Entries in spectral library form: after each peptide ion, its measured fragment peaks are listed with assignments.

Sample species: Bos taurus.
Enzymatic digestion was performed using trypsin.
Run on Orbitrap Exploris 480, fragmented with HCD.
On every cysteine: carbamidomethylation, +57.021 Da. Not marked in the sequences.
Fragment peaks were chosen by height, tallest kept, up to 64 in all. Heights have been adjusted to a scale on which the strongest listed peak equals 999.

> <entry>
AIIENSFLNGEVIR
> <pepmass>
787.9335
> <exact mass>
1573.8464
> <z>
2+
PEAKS
110.071; 45
116.071; 26
120.081; 69 "immonium F"
129.102; 77
136.076; 118
157.097; 44
157.134; 208 "a2"
171.076; 64
175.119; 85 "y1"
183.149; 67
185.092; 74
185.128; 223 "b2"
187.108; 999
201.123; 35
211.144; 88
215.139; 61
227.102; 27
241.082; 48
243.134; 76
254.149; 25
256.129; 25
259.092; 53
264.134; 31
274.140; 212
280.166; 41
282.145; 104
288.203; 28 "y2"
298.176; 152
298.211; 56 "b3"
325.187; 83
355.125; 64
373.134; 37
387.271; 33 "y3"
438.271; 53
478.266; 66
484.277; 133
573.336; 74 "y5"
597.362; 28
606.325; 86
612.308; 25
622.358; 29
687.379; 158 "y6"
691.416; 38
719.409; 148
800.464; 152 "y7"
929.545; 44
947.531; 153 "y8"
978.451; 46
998.565; 32
1016.579; 47
1034.564; 150 "y9"
1073.526; 26
1074.514; 60
1091.538; 127
1131.585; 47 "y10-NH3"
1148.608; 222 "y10"
1202.684; 53
1223.615; 44
1259.632; 36 "y11-H2O"
1260.627; 74 "y11-NH3"
1277.650; 207 "y11"
1373.708; 27 "y12-NH3"
1388.706; 29
1390.734; 77 "y12"
Reliability: 99%

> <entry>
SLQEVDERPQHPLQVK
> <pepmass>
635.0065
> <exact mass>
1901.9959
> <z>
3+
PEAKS
110.071; 138 "immonium H"
129.102; 137 "y1-H2O"
130.086; 69 "y1-NH3"
147.113; 122 "y1"
172.087; 57
173.128; 999 "a2"
175.119; 261
200.082; 133
201.123; 194 "b2"
228.134; 50 "QV internal"
230.113; 46 "QE-CO internal"
242.150; 51 "LQ internal"
246.181; 70 "y2"
253.166; 126
258.109; 78 "QE internal"
270.193; 55
303.148; 56
310.187; 63
329.182; 46 "b3"
339.202; 110 "PLQ internal"
341.218; 49 "LQV internal"
357.213; 48 "y3-NH3"
374.240; 63 "y3"
381.260; 55
417.246; 59
426.281; 44
493.761; 55
546.290; 59
562.297; 160
562.628; 228
571.232; 97
584.377; 233 "y5"
600.810; 81
616.349; 245 "y10++"
617.336; 140
656.822; 63
665.331; 140
673.862; 177 "y11++"
698.386; 49
714.867; 57
720.356; 56
720.849; 138
723.400; 225 "y12++"
729.360; 75
778.904; 77
779.406; 81 "y13-NH3++"
787.918; 266 "y13++"
834.430; 49
842.942; 70 "y14-H2O++"
843.427; 537 "y14-NH3++"
851.947; 278 "y14++"
852.453; 348 "y14++ M+1"
862.416; 45
938.408; 69
946.549; 45 "y8"
965.431; 48
965.543; 53
991.457; 99
999.510; 203
1026.521; 205
1066.596; 51
1094.584; 146
1102.496; 75
1119.515; 98
Reliability: 99%